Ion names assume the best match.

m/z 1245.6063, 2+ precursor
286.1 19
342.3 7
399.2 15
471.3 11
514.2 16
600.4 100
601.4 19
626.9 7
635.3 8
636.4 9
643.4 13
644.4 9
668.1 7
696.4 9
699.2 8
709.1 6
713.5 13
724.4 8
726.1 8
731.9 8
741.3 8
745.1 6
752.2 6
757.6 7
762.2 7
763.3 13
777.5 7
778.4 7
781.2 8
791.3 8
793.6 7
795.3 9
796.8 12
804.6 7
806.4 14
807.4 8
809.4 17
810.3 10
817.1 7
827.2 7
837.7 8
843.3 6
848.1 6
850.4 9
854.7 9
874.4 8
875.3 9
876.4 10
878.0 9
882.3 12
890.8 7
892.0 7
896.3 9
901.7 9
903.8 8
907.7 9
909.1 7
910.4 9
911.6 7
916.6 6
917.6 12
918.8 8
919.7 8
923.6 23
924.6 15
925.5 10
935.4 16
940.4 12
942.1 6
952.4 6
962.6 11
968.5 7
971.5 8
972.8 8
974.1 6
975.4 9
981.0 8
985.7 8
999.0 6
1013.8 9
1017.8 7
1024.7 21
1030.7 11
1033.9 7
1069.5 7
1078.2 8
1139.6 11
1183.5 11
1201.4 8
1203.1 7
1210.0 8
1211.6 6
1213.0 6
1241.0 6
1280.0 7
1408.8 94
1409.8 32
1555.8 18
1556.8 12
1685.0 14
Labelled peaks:
b2: 286.1
y3-NH3: 342.3
b3: 399.2
b4: 514.2
y6: 600.4
y6 isotope: 601.4
b5: 643.4
y7-NH3: 696.4
y7: 713.5
b6: 806.4
b6 isotope: 807.4
y8-NH3: 809.4
y8-NH3 isotope: 810.3
y9: 923.6
y9 isotope: 924.6
b7: 935.4
y10: 1024.7
y11: 1139.6
y14: 1408.8
y14 isotope: 1409.8
y15: 1555.8
y15 isotope: 1556.8
y16: 1685.0
Candidate: (+43.01)-ELLDEYEFPGDDTPIIPGSALR
How sure: highly likely, 90%
Lower-ranked matches: none
PTMs: carbamylation on the N-terminus; Formula: C111H168N26O39; Precursor error: +0.7 ppm; Bonds covered: 12 of 21

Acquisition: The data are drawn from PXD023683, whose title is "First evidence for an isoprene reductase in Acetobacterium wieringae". An anaerobic enrichment culture dominated by Acetobacterium wieringae (with a minor Comamonas sp.) was grown on H2/bicarbonate with or without isoprene to find proteins involved in isoprene reduction to methylbutene. Label-free comparative metaproteomics of replicate cultures from both conditions was combined with metagenome-assembled genomes. Pooled cell aggregates bead-beaten, 30 kDa filter washed, FASP with DTT/iodoacetamide and trypsin; nanoLC C18 30 min gradient, Orbitrap Fusion Lumos positive ESI data-dependent acquisition, label-free. Sample details: organism: enrichment culture (Acetobacterium wieringae and Comamonas sp.); material: cells; medium: H2/bicarbonate minimal medium; treatment: no isoprene; time: 10 days. Protease used: trypsin. The mass spectrometer used was Orbitrap Fusion Lumos, with HCD as the fragmentation method. Fragment m/z values are accurate only to about 0.5.